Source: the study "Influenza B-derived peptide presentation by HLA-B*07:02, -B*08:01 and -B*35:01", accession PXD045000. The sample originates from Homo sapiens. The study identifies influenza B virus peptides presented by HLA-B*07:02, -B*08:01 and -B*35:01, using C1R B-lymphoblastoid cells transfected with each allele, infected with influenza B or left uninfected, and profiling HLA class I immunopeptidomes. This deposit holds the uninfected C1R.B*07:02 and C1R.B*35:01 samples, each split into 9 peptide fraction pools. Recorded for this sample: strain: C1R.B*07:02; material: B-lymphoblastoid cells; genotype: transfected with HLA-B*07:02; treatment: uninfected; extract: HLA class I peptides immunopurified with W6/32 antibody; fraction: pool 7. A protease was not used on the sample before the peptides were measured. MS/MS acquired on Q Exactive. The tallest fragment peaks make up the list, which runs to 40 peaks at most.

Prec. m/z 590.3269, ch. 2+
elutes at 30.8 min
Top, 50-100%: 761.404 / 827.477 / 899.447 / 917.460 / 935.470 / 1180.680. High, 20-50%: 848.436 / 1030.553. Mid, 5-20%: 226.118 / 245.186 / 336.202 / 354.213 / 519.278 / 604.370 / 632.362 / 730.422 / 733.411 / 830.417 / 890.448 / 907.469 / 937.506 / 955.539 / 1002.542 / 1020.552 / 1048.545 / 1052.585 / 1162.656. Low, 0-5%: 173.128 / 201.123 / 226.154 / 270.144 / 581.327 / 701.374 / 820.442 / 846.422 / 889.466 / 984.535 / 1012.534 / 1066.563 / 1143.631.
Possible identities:
- APRGHLESSLL	99%
PTMs: none
Theoretical neutral mass: 1178.6408 Da
Explained intensity: 54%
Taxon: Homo sapiens
Order not shown by the fragments: A1-H5
Explained peaks: b9-H2O = 917.460, b9 = 935.470, b7 = 761.404, b8 = 848.436, b6 = 632.362, a10 = 1020.552, b10 = 1048.545, a9 = 907.469, b5 = 519.278, a6 = 604.370, y2 = 245.186, a7 = 733.411, internal SL = 201.123, p-H2O(2+) = 581.327, a8 = 820.442, internal SL-CO = 173.128
Probably mixed in: KPQPPPRTLF [z=2] - b2 = 226.154, b3 = 354.213, y6 = 730.422, y7 = 827.477, y8 = 955.539, y9 = 1052.585